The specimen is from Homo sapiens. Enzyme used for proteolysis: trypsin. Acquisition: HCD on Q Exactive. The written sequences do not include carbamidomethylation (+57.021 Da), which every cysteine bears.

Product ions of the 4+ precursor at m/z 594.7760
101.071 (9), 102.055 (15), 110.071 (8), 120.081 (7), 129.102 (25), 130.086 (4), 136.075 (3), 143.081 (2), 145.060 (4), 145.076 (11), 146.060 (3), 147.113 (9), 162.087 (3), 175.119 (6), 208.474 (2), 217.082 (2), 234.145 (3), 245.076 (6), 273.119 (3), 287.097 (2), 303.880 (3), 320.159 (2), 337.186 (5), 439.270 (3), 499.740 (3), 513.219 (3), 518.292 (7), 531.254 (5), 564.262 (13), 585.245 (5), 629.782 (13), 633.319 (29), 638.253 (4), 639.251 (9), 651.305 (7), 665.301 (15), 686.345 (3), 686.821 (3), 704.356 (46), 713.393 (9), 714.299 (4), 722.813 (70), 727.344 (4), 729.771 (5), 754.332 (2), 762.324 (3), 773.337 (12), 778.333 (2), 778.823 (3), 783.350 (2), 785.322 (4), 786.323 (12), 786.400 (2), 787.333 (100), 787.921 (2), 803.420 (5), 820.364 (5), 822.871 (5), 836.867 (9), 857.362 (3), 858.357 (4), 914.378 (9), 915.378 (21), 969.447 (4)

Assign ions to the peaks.
y1 +K = 147.113, y2 +S = 234.145, y5 +GNL = 518.292, y6 +N[+0.9840] = 633.319, y7 +A = 704.356, y8 +V = 803.420, b6 = 727.344, b8^2 +RD = 499.740, b9^2 +E = 564.262, b10^2 +M = 629.782, b11^2 +A = 665.301, b12^2 +D = 722.813, b13^2 +E = 787.333, b14^2 +V = 836.867, y1-18 = 129.102, y1-17 = 130.086, y7-18 = 686.345, y8-17 = 786.400, b12-17^2 = 714.299, b13-18^2 = 778.333, b13-17^2 = 778.823, internal DE-28 = 217.082, internal DE = 245.076, internal N[+0.9840]GN = 287.097, imm Q = 101.071, imm E = 102.055

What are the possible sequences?
RQAQQDRDEMADEVAN[+0.9840]GNLSK
How sure: 98%

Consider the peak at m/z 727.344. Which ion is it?
The m/z 727.344 peak is b6, meaning the first 6 residues (RQAQQD), charge 1+.

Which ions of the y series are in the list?
y1, y2, y5, y6, y7 and y8.